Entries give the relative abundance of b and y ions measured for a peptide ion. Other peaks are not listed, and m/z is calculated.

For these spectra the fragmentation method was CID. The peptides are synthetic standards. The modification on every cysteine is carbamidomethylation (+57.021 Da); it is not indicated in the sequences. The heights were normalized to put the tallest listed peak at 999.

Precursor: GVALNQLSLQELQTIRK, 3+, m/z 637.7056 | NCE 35
228.134 60 b3
341.218 40 b4
455.261 20 b5
564.840 20 y9²⁺
583.320 20 b6
608.356 170 y10²⁺
664.898 200 y11²⁺
696.404 10 b7
728.928 200 y12²⁺
785.949 859 y13²⁺
842.491 430 y14²⁺
878.010 999 y15²⁺
883.002 10 b16²⁺

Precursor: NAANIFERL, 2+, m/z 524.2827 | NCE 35
186.087 270 b2
257.124 190 b3
288.203 160 y2
371.167 180 b4
417.246 180 y3
431.743 60 y7²⁺
458.735 899 b8²⁺
467.261 320 y8²⁺
484.251 470 b5
564.314 999 y4
631.320 60 b6
677.398 300 y5
760.362 60 b7
791.441 629 y6
862.478 599 y7
916.464 30 b8

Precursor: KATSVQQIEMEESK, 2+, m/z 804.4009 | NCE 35
301.187 125 b3
363.187 125 y3
372.206 62 b7²⁺
487.287 187 b5
492.230 125 y4
497.232 62 y8²⁺
558.790 62 b10²⁺
561.261 125 y9²⁺
610.795 62 y10²⁺
615.346 125 b6
623.271 375 y5
654.311 187 y11²⁺
704.835 125 y12²⁺
731.348 375 b13²⁺
740.353 999 y13²⁺
743.405 125 b7
752.313 562 y6
856.489 187 b8
865.397 250 y7
985.531 187 b9
993.456 187 y8
1116.572 125 b10
1121.514 375 y9
1220.583 125 y10
1245.614 187 b11
1307.615 125 y11
1374.657 312 b12
1408.662 250 y12
1461.689 125 b13
1479.700 250 y13